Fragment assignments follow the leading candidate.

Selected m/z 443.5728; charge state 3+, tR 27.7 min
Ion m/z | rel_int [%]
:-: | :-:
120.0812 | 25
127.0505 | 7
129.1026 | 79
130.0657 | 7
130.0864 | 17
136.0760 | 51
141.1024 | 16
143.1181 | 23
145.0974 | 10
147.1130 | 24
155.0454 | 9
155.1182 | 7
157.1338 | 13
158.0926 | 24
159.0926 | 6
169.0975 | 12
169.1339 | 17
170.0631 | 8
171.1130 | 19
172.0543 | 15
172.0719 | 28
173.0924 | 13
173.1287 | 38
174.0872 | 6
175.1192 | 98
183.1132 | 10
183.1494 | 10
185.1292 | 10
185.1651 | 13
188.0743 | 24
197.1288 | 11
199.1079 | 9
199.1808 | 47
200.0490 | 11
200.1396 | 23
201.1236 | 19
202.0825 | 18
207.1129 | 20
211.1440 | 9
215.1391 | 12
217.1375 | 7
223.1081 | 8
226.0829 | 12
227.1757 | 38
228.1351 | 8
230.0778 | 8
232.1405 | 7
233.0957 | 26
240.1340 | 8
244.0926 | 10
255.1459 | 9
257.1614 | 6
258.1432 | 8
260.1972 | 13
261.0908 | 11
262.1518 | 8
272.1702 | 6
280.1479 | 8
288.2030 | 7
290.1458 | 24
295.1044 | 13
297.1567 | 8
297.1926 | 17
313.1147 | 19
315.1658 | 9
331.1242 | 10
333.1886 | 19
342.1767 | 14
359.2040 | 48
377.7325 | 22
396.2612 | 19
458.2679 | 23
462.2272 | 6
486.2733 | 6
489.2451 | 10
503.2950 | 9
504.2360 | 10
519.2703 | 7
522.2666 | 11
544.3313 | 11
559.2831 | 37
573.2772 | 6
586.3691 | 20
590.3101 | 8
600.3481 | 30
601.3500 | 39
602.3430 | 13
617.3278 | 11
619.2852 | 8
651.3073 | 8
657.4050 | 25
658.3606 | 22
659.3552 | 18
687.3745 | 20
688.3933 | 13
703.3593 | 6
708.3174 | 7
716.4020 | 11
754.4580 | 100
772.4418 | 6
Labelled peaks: 754.4580 [y7], 175.1192 [y1], 359.2040 [y3], 233.0957 [a2], 657.4050 [y6], 158.0926 [y1-NH3], 458.2679 [y4], 377.7325 [y7 2+], 586.3691 [y5], 313.1147 [ENS-H2O internal], 396.2612 [PAKV internal], 297.1926 [PAK internal], 342.1767 [y3-NH3], 261.0908 [b2], 331.1242 [ENS internal], 315.1658 [NSL internal], 297.1567 [NSL-H2O internal], 262.1518 [y2]
Best match: MENSLPAKVPSR
Posterior probability: 0.99
Chemical formula: C56H97N17O18S
Mass error: +3.6 ppm
Intensity explained: 29%
Bonds covered: 8 of 11
Protein's organism: Homo sapiens

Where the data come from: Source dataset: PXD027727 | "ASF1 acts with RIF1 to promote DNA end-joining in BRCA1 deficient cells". The sample derives from Homo sapiens. Experimental condition: strain: HEK293T; material: cells; genotype: overexpression of SFB-tagged ASF1A; treatment: bait: SFB-ASF1A; extract: tandem affinity purification. Peptides were generated by digestion with trypsin. The spectra come from Q Exactive HF, and fragmentation was by HCD.